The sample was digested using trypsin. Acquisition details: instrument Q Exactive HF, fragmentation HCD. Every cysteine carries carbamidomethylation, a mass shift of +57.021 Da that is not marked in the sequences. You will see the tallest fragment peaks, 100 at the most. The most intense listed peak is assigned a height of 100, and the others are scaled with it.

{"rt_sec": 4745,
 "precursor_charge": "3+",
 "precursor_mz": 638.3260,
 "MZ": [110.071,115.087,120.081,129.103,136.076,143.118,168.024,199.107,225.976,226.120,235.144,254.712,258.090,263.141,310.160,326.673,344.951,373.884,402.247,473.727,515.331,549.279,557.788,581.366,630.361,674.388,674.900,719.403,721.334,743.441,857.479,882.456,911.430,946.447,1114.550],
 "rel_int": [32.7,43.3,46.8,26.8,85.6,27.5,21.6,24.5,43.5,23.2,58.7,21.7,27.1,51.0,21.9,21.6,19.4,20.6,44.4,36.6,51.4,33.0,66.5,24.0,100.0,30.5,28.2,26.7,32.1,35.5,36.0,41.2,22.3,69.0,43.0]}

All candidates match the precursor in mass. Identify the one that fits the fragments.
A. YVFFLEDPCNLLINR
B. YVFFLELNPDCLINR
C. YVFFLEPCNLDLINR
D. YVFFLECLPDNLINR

C - YVFFLEPCNLDLINR. Series b and y, matched ions: 5 for A, 5 for B, 8 for C and 5 for D.

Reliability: firm, 99%
Interpreted peaks: y3 = 402.25 | y4 = 515.33 | y5 = 630.36 | y6 = 743.44 | y7 = 857.48 | y9 = 1114.55 | y9²⁺ = 557.79 | b2 = 263.14 | y9-NH3²⁺ = 549.28 | a2 = 235.14 | int(PC) = 258.09 | Imm-F = 120.08 | Imm-Y = 136.08